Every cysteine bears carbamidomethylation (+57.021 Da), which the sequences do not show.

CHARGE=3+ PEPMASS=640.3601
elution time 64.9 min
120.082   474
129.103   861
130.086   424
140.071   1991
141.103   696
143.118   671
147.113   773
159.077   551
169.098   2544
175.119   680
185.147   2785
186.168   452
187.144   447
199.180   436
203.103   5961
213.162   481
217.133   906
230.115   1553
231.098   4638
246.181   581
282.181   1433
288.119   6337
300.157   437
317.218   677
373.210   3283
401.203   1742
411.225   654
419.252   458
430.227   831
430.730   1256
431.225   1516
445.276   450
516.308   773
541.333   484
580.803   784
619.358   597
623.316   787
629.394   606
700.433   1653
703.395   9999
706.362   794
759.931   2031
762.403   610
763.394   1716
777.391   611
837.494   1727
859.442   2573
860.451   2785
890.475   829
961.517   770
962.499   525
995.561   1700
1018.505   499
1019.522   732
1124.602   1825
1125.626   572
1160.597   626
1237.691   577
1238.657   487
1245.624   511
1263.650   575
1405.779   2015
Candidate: TEGIIPALESAHAIAQAVK
Est. probability: 99%
Modifications: none; Calculated mass: 1918.0524 Da; Error: +3.2 ppm; Intensity explained: 63%; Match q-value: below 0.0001; From protein: Tryptophan synthase beta chain (trpB, Q57AF0); Residues: 354-372; Stretches of unproven order: T1-E2, P6-A7, S10-A11
Assignments:
mz,ion
129.10,y1-H2O
130.09,y1-NH3
141.10,PA-CO internal
147.11,y1
159.08,SA internal
169.10,PA internal
203.10,a2
231.10,b2
246.18,y2
282.18,IPA internal
288.12,b3
300.16,EGI internal
317.22,y3
373.21,a4
401.20,b4
411.23,PALE internal
419.25,y8++
445.28,y4
516.31,y5
629.39,y6
700.43,y7
703.40,y14++
759.93,y15++
837.49,y8
995.56,y10
1124.60,y11
1237.69,y12
1405.78,y14

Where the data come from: This one is from Brucella abortus. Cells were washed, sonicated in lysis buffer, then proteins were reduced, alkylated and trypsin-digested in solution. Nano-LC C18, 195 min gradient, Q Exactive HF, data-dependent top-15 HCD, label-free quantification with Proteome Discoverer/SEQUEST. Experimental condition: strain: 104-M; material: cells. Digestion protease: trypsin.